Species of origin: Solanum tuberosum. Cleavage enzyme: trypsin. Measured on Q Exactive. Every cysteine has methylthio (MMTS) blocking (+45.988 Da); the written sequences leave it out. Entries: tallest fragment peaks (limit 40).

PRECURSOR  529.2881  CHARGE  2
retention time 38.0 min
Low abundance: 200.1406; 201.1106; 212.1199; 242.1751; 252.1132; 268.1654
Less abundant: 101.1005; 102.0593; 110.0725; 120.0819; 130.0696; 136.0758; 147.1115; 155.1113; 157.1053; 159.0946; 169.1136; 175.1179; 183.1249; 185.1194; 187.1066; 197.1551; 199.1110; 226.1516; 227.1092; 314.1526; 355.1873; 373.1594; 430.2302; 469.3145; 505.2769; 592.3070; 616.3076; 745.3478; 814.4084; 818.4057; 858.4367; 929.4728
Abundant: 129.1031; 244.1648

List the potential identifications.
  KALEWGEPK, secure, 99%

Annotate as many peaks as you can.
129.10 (y1-H2O), 244.16 (y2), 929.47 (y8), 147.11 (y1), 858.44 (y7), 616.31 (y5), 745.35 (y6), 814.41 (b7), 159.09 (immonium W), 430.23 (y4), 200.14 (b2)